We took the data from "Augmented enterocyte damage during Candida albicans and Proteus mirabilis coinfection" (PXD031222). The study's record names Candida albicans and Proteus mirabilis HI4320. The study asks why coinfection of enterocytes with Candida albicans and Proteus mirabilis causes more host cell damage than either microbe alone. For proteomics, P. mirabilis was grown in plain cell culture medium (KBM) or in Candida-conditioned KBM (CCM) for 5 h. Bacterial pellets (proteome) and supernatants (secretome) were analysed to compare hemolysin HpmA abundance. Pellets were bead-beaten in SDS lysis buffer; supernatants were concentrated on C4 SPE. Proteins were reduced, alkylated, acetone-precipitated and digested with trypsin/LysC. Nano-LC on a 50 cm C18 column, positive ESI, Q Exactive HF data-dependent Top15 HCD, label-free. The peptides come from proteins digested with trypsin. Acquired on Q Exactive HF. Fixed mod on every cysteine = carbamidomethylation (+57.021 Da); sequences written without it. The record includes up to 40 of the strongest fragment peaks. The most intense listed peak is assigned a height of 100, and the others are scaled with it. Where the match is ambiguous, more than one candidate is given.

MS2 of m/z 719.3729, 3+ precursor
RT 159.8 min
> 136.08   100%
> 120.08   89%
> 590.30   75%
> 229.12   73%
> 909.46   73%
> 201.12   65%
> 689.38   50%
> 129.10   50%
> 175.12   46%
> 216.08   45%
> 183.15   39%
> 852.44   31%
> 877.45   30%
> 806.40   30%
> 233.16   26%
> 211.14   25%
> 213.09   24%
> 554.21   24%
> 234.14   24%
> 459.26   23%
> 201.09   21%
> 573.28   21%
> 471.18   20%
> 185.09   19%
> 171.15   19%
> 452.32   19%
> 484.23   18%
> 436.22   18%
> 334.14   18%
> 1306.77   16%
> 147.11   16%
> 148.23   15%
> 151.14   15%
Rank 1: KLPIPDPEDELGYVMNAVR
Estimated confidence: 90%
Mods: none
Cleavages seen: 7 of 18
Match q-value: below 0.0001
Protein match: Uroporphyrinogen decarboxylase (hemE, B4EYT8)
Taxon: Proteus mirabilis
Measured neutral mass: 2155.097 Da
Order not shown by the fragments: K1-I4, P5-L11, N16-V18
Ion assignments:
| m/z | ion |
|---|---|
| 136.08 | Y immonium |
| 175.12 | y1 |
| 452.32 | b4 |
| 459.26 | y4 |
| 554.21 | PDPED internal |
| 573.28 | y5-NH3 |
| 590.30 | y5 |
| 689.38 | y6 |
| 852.44 | y7 |
| 909.46 | y8 |